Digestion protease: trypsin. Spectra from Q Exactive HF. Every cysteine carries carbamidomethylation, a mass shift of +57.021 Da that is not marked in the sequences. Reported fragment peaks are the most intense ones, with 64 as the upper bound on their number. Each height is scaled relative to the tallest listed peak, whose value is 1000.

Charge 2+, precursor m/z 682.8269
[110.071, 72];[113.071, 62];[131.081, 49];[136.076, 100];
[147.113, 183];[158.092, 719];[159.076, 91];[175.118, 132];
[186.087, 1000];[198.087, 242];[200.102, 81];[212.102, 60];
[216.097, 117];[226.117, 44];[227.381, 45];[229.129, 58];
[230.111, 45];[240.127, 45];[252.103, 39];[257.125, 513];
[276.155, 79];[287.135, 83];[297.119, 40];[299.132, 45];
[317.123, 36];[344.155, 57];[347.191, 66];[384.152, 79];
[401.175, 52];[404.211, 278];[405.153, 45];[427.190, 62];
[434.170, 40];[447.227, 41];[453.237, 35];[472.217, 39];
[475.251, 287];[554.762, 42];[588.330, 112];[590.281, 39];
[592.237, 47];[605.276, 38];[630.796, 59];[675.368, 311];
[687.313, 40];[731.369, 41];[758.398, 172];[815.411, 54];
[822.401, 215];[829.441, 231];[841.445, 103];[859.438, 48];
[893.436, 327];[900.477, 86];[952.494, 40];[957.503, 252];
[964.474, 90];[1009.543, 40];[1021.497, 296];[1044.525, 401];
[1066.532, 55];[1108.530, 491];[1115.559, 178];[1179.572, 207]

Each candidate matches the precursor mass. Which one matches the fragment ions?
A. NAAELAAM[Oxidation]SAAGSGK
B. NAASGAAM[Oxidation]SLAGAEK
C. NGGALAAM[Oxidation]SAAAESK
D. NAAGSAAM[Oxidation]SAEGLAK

Option B. b and y ions matched: 7 for A, 21 for B, 1 for C and 15 for D.

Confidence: 0.99
Interpreted peaks:
mz,ion
186.09,b2
158.09,a2
257.13,b3
1108.53,y12
1044.53,y12-64
893.44,y9
675.37,y7
1021.50,y11
475.25,y5
404.21,y4
957.50,y11-64
198.09,internal ASG-18
829.44,y9-64
822.40,y8
1179.57,y13
147.11,y1
758.40,y8-64
216.10,internal ASG
588.33,y6
159.08,internal AS
964.47,y10
900.48,y10-64
287.14,internal AASG
200.10,internal GAA
276.16,y2
384.15,b5-17
347.19,y3
229.13,a3
344.16,b4
401.18,b5
131.08,internal AS-28
554.76,y12^2
447.23,y9^2
590.28,y13^2
472.22,b6